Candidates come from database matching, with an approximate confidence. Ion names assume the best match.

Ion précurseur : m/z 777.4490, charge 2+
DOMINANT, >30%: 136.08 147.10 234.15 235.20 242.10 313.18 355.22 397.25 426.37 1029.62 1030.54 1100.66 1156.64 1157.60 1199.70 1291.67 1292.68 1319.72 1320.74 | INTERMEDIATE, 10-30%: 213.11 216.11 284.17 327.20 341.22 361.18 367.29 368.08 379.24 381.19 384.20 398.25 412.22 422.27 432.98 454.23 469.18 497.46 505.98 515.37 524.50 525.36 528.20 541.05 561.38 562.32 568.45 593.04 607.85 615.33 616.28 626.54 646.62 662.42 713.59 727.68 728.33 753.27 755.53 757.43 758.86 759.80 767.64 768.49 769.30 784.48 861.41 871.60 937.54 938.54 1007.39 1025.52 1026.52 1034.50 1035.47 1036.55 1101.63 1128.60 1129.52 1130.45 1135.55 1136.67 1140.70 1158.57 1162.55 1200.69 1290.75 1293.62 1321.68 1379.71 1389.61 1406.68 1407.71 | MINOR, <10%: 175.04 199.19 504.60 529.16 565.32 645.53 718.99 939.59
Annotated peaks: {"y1": 147.10, "y3": 361.18, "y5": 561.38, "y6": 662.42, "y8": 861.41, "y10": 1029.62, "y10²⁺": 515.37, "y11": 1100.66, "y12": 1199.70, "y14²⁺": 713.59, "b3": 242.10, "b4": 355.22, "b5": 454.23, "b6": 525.36, "b14-H2O": 1290.75, "b14-NH3": 1291.67, "a4": 327.20, "prec-H2O²⁺": 768.49, "y10 iso1": 1030.54, "y11 iso1": 1101.63, "y12 iso1": 1200.69, "b14-NH3 iso1": 1292.68}
Best match: AGLIVAPAAQTVTDVK (prob. 99%)
Chemical formula: C69H120N18O22 | Error: +0.6 ppm | Explained intensity: 32% | Bond coverage: 10 of 15 | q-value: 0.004 | Source protein: SLH domain-containing protein (Ccel_3398, B8I1Q1) | Position in protein: 219-234

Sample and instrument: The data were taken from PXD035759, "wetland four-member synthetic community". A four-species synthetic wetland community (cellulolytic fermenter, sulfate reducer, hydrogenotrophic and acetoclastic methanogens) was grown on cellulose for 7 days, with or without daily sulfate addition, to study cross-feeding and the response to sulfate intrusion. Sample details: organism: Ruminiclostridium cellulolyticum + Desulfovibrio vulgaris + Methanospirillum hungatei + Methanosaeta concilii; strain: H10 + Hildenborough + JF-1 + GP6; material: cells (quad-culture cell pellet); medium: modified VM medium with 10 g/L cellulose. Digestion was done with trypsin. Instrument used: LTQ Orbitrap Elite. Fragmentation used: HCD. MS2 resolution: low (0.5 m/z tolerance).